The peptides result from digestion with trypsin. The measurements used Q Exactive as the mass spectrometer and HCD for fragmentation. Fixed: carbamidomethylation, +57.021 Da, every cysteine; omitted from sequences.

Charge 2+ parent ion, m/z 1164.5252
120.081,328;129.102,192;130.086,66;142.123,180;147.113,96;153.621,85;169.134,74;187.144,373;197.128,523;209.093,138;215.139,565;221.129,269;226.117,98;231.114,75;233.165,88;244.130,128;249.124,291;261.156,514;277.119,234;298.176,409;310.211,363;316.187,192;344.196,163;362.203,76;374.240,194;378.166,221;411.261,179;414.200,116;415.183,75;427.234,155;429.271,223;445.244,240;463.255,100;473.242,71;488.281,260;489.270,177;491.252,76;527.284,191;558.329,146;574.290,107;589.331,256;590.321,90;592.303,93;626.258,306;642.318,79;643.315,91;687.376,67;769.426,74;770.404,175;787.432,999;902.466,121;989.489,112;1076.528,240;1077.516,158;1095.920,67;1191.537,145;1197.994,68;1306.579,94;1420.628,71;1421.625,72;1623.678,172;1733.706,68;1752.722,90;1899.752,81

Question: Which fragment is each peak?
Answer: y1 +K (147.11), y2 +N (261.16), y3 +I (374.24), y4 +N (488.28), y5 +T (589.33), y7 +PT (787.43), y8 +D (902.47), y9 +S (989.49), y10 +S (1076.53), y11 +D (1191.54), y12 +N[Deamidated] (1306.58), y15 +SDD (1623.68), y16 +E (1752.72), y17 +F (1899.75), b2 +IT (215.14), b4 +LT (429.27), y1-H2O (129.10), y1-NH3 (130.09), y2-NH3 (244.13), y7-H2O (769.43), y7-NH3 (770.40), b2-H2O (197.13), b3-H2O (310.21), b4-H2O (411.26), b5-H2O (558.33), b6-H2O (687.38), a2 (187.14), TF-CO internal (221.13), TF-H2O internal (231.11), TF internal (249.12), FE internal (277.12), TLT-H2O internal (298.18), TLT internal (316.19), TFE internal (378.17), PTTN internal (414.20), DPTT internal (415.18), TLTF internal (463.26), LTFE internal (491.25), PTTNI internal (527.28), imm. F (120.08)

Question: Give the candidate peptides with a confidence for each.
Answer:
1. ITLTFESDDN[Deamidated]DSSDPTTNINK (0.98)

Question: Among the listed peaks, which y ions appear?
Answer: y1, y2, y3, y4, y5, y7, y8, y9, y10, y11, y12, y15, y16 and y17.

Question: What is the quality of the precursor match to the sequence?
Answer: Calc. m/z 1164.5217, error +3.0 ppm.

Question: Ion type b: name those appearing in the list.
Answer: b2 and b4.